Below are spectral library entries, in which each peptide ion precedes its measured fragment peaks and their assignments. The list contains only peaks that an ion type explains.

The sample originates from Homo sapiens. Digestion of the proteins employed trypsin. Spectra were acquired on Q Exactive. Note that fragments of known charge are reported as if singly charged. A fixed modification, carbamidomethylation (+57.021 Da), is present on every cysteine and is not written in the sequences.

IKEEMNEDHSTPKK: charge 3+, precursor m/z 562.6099
102.055;36 (imm E)
104.053;37 (imm M)
110.072;75 (imm H)
129.102;999 (y_1-H2O+)
130.086;114 (y_1-NH3+)
147.113;168 (y_1+)
242.186;38 (b_2+)
372.260;156 (y_3+)
560.338;29 (y_5+)
593.779;43 (y_10++)
649.294;45 (y_11-H2O++)
658.300;21 (y_11++)
697.396;33 (y_6+)
786.862;41 (y_13++)
787.370;49 (y_13++ isotope)
1186.546;32 (y_10+)
1426.627;78 (y_12-H2O+)
1444.633;132 (y_12+)
1572.730;89 (y_13+)
Certainty: high

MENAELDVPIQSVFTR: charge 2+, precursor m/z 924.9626
102.055;19 (imm E)
104.053;71 (imm M)
158.091;22 (y_1-NH3+)
175.118;40 (y_1+)
186.087;66 (int. NA)
201.086;20 (int. AE)
233.094;51 (a_2+)
244.090;23 (int. EN)
261.089;115 (b_2+)
276.166;18 (y_2+)
297.119;25 (int. ENA-H2O)
315.129;86 (int. ENA)
339.200;31 (int. PIQ)
375.132;137 (b_3+)
418.173;21 (a_4+)
423.235;43 (y_3+)
444.171;26 (int. ENAE)
446.168;90 (b_4+)
558.185;30 (b_5-NH3+)
575.211;56 (b_5+)
609.333;46 (y_5+)
737.389;40 (y_6+)
803.326;23 (b_7+)
850.471;19 (y_7+)
930.506;46 (y_8-NH3+)
947.527;999 (y_8+)
1046.594;304 (y_9+)
1161.622;303 (y_10+)
1274.707;251 (y_11+)
1403.749;140 (y_12+)
1474.789;26 (y_13+)
Certainty: high